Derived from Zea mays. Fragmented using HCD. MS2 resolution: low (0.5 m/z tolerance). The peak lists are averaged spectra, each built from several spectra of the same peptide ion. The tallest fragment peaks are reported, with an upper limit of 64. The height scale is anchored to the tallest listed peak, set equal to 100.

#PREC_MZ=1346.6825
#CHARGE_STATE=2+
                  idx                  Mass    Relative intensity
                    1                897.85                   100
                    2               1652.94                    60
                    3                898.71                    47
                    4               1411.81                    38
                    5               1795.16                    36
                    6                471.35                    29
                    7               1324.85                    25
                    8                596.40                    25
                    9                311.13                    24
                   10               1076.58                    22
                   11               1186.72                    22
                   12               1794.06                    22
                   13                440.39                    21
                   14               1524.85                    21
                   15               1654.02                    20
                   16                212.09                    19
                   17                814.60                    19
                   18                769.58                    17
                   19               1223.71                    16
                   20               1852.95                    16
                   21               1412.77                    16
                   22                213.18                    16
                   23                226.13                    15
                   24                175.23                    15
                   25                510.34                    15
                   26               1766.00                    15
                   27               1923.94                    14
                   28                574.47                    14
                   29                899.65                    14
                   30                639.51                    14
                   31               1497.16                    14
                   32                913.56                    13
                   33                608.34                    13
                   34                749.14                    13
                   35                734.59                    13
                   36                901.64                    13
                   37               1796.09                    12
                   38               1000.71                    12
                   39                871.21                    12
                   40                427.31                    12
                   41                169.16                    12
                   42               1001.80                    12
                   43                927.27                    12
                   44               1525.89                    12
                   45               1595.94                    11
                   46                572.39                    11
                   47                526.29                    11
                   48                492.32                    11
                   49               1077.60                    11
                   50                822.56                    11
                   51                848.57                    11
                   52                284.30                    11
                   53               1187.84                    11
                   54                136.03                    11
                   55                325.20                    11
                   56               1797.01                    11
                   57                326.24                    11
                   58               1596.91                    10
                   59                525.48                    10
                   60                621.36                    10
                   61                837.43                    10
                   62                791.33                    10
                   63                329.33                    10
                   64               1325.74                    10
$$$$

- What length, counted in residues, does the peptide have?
  Its length is 25 residues.

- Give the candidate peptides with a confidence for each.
  TDNPDLLASLGALSTFYVQNTPQAR
ID confidence: 99%

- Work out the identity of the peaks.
  1652.94 [y(15)+], 1411.81 [y(12)+], 471.35 [y(4)+], 1324.85 [y(11)+], 1076.58 [y(9)+], 1524.85 [y(13)+], 1654.02 [y(15)+ 13C], 814.60 [y(7)+], 769.58 [b(7)+], 1223.71 [y(10)+], 1852.95 [y(17)+], 1412.77 [y(12)+ 13C], 175.23 [y(1)+], 1766.00 [y(16)+], 913.56 [y(8)+], 927.27 [y(17)++], 1525.89 [y(13)+ 13C], 1595.94 [y(14)+], 572.39 [y(5)+], 526.29 [b(5)-NH3+], 1077.60 [y(9)+ 13C], 822.56 [b(8)-H2O+], 136.03 [immonium Y], 1596.91 [y(14)+ 13C], 1325.74 [y(11)+ 13C]